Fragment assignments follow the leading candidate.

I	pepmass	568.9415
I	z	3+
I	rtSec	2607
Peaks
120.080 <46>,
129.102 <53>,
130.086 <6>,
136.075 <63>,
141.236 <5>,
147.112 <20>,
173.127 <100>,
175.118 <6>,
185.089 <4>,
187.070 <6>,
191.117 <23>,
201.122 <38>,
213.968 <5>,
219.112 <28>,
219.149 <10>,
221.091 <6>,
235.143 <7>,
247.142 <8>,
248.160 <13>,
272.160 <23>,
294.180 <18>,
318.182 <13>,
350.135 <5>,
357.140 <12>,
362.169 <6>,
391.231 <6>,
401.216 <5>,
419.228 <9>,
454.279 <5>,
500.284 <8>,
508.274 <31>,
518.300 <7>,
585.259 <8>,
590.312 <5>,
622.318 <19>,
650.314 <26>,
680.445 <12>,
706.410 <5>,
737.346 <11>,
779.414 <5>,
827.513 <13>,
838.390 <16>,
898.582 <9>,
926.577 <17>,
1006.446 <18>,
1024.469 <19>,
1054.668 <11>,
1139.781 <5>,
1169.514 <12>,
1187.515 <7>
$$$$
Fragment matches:
120.080  immonium F
129.102  y1-H2O
130.086  y1-NH3
136.075  immonium Y
147.112  y1
173.127  a2
187.070  GE internal
191.117  AF-CO internal
201.122  b2
219.112  AF internal
219.149  FV-CO internal
221.091  YG internal
247.142  FV internal
248.160  y2
272.160  b3
318.182  AFV internal
350.135  YGE internal
362.169  PYT internal
391.231  a4
401.216  b4-H2O
419.228  b4
500.284  b5-H2O
508.274  y4
518.300  b5
585.259  y10-H2O++
622.318  y5
737.346  y6
838.390  y7
1006.446  y9-H2O
1169.514  y10-H2O
1187.515  y10
Proposed peptide: SLAFVYGETDNPYTK
Chance of being right: 99%
Modifications: none
Elemental formula: C78H113N17O26
Precursor mass error: -0.9 ppm
Backbone bonds with an ion: 10 of 14
Protein: FACT complex subunit spt-16 (spt-16, Q9N5R9)
Taxon: Caenorhabditis elegans
Measured neutral mass: 1703.803 Da
Stretches of unproven order: S1-L2, Y6-E8, P12-Y13

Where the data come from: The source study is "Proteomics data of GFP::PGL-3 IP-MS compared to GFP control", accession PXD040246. The analysed material came from Caenorhabditis elegans. Conditions of this sample: material: embryos; treatment: heat stress (26 °C); extract: GFP-Trap immunoprecipitation. Proteins were cut into peptides with trypsin. Instrument and fragmentation method: Orbitrap Exploris 480, HCD.